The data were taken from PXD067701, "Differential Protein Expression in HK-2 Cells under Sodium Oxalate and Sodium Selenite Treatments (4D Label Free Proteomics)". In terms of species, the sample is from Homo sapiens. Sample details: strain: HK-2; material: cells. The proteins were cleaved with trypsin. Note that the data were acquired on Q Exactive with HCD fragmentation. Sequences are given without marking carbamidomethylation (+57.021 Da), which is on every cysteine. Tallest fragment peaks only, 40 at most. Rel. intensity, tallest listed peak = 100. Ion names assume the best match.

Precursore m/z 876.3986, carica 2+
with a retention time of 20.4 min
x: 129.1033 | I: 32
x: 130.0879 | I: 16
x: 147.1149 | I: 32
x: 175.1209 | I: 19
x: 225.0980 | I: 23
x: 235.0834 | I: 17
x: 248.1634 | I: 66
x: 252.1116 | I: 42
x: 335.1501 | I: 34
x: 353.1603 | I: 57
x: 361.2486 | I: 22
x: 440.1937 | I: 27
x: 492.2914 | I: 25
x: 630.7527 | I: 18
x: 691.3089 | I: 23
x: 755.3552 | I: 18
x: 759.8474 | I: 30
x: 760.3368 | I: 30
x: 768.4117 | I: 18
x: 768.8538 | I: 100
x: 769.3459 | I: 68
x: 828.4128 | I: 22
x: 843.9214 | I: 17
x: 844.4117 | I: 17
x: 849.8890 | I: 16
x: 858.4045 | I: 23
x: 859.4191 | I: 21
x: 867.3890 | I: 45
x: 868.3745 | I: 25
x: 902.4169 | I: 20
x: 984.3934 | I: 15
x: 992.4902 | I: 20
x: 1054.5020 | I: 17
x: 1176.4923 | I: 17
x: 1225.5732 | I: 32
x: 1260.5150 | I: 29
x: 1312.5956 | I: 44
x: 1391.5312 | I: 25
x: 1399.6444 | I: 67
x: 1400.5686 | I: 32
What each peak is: 147.1149 y1 | 248.1634 y2 | 361.2486 y3 | 492.2914 y4 | 768.4117 y6 | 1054.5020 y9 | 1225.5732 y11 | 1312.5956 y12 | 1399.6444 y13 | 768.8538 y14++ | 353.1603 b3 | 440.1937 b4 | 984.3934 b10 | 1260.5150 b12 | 630.7527 b12++ | 1391.5312 b13 | 129.1033 y1-H2O | 130.0879 y1-NH3 | 691.3089 y13-H2O++ | 759.8474 y14-H2O++ | 760.3368 y14-NH3++ | 335.1501 b3-H2O | 867.3890 precursor-H2O++
Ranking:
#1 SQHSSGNGNDFEMITK 99%
Elemental formula: C71H110N22O28S
Calculated monoisotopic mass: 1750.7581 Da
Bond coverage: 10 of 15
From protein: Translocation protein SEC62 (SEC62, Q99442)
Position in protein: 353-368
Taxon: Homo sapiens
Observed mass: 1750.783 Da
Order not shown by the fragments: S1-Q2, G6-N7, G8-D10, F11-E12